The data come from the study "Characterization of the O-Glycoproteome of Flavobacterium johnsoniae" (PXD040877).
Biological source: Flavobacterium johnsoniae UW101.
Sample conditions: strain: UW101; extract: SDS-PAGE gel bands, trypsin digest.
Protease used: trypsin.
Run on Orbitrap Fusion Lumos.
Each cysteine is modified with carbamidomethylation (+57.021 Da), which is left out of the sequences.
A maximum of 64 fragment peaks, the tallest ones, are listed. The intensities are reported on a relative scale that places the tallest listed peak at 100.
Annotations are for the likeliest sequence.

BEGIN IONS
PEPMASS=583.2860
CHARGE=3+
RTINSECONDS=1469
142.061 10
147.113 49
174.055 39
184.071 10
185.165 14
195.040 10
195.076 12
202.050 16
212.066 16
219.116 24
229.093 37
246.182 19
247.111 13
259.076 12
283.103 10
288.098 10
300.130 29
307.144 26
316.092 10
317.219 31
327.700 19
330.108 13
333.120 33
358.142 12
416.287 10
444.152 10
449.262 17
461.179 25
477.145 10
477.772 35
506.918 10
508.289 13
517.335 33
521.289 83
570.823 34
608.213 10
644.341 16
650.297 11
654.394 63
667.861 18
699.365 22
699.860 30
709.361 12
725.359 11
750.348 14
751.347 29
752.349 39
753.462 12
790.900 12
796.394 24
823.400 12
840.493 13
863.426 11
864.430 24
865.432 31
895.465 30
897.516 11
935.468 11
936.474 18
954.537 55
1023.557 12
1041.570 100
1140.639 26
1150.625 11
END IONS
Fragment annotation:
ion	m/z
y1	147.113
internal M(+15.99)V-CO	219.116
y2	246.182
internal M(+15.99)V	247.111
b2-NH3	316.092
y3	317.219
y6(2+)	327.700
b2	333.120
y4	416.287
b3-NH3	444.152
y9(2+)	449.262
b3	461.179
y10(2+)	477.772
y5	517.335
y11(2+)	521.289
y12(2+)	570.823
b4	608.213
y13(2+)	644.341
y6	654.394
y14-H2O(2+)	699.365
y14-NH3(2+)	699.860
y7	753.462
y8	840.493
y9	897.516
y10	954.537
y11-H2O	1023.557
y11	1041.570
y12	1140.639
Best match: NW(+31.99)QM(+15.99)VSGGSVHTVAVK
Confidence in the match: 90%
Elemental formula: C74H118N22O25S
Calculated mass: 1746.8359 Da
Error: +0.1 ppm
Backbone bonds with an ion: 14 of 15
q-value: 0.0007
Source protein: Regulator of chromosome condensation, RCC1 (Fjoh_1189, A5FKP6)
Location: 321-336
Organism: Flavobacterium johnsoniae